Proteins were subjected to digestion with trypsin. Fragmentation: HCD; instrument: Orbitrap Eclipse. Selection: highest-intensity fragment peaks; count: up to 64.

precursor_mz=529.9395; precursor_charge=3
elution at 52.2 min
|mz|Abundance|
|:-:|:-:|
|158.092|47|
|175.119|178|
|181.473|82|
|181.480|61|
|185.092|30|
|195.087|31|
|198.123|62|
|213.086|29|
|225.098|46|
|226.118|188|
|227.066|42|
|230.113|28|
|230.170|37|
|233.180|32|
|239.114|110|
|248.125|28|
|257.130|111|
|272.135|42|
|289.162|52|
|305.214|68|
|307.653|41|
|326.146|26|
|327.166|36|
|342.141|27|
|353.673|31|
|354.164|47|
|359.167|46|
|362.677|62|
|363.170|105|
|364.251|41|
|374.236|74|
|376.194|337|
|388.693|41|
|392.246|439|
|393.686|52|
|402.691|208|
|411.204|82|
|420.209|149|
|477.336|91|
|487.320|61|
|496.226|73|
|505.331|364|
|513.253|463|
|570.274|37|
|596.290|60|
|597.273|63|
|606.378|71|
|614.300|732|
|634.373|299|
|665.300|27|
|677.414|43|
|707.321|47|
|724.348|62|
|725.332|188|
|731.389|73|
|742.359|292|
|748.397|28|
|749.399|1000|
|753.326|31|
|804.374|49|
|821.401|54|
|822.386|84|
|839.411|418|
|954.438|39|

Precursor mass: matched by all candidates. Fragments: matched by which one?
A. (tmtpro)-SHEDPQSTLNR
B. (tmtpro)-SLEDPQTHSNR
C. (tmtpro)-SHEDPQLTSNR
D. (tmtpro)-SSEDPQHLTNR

The answer is B. Totals of matched b and y ions: 3 for A, 15 for B, 4 for C and 3 for D.

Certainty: 99%
Identified fragments:
y1-NH3 158.092
y1 175.119
internal DP-CO 185.092
internal PQ-CO 198.123
internal DP 213.086
internal HS 225.098
internal PQ 226.118
internal QT 230.113
internal TH 239.114
y4-H2O 2+ 248.125
y4 2+ 257.130
y2-NH3 272.135
y2 289.162
intact tag 305.214
y5 2+ 307.653
internal THS 326.146
internal PQT 327.166
y3-NH3 359.167
y6-H2O 2+ 362.677
y6-NH3 2+ 363.170
a1 364.251
y3 376.194
b1 392.246
y7-H2O 2+ 411.204
y7 2+ 420.209
a2 477.336
b2-H2O 487.320
y4-NH3 496.226
b2 505.331
y4 513.253
y5-H2O 596.290
y5-NH3 597.273
a3 606.378
y5 614.300
b3 634.373
internal PQTHSN 665.300
y6-H2O 724.348
y6-NH3 725.332
b4-H2O 731.389
y6 742.359
b4 749.399
y7-H2O 821.401
y7-NH3 822.386
y7 839.411
y8 954.438